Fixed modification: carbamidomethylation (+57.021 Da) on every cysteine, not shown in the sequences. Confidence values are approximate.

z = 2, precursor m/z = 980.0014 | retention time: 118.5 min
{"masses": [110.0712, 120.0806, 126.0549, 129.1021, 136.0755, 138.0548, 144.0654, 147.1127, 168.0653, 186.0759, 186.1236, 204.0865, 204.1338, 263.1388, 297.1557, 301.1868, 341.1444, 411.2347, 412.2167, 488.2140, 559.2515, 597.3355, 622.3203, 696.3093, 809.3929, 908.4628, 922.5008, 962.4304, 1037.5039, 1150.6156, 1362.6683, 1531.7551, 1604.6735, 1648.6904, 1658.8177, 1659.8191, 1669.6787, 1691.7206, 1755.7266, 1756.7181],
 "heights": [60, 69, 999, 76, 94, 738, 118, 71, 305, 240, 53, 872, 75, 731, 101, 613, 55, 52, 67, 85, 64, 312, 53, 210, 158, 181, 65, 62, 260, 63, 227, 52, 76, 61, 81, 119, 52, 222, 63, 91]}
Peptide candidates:
- [+42.0106]-SNPFAHLVEPLDPAQPGK (0.99)
Modified residues: acetylation on the N-terminus; Calculated monoisotopic mass: 1957.9898 Da; Error: -0.8 ppm; Cleavages seen: 11 of 17; Protein match: Cytoplasmic aconitate hydratase (ACO1, Q0VCU1); Protein's organism: Bos taurus; Stretches of unproven order: S1-P3, P10-D12, P13-Q15
Identified fragments: 110.0712 (imm(H)); 120.0806 (imm(F)); 129.1021 (y(1)-H2O); 147.1127 (y(1)); 186.1236 (y(2)-H2O); 204.1338 (y(2)); 297.1557 (internal-PAQ); 301.1868 (y(3)); 341.1444 (b(3)); 411.2347 (y(4)-H2O); 412.2167 (y(4)-NH3); 488.2140 (b(4)); 559.2515 (b(5)); 597.3355 (y(6)); 622.3203 (internal-PLDPAQ); 696.3093 (b(6)); 809.3929 (b(7)); 908.4628 (b(8)); 922.5008 (y(9)); 1037.5039 (b(9)); 1150.6156 (y(11)); 1362.6683 (b(12)); 1658.8177 (b(15)); 1659.8191 (b(15) 13C)

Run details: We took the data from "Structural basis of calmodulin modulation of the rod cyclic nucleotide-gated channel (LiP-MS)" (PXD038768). Sample species: Bos taurus. The sample: material: rod outer segment membranes. Protease: trypsin. MS2 spectra: HCD, acquired on Orbitrap Exploris 480.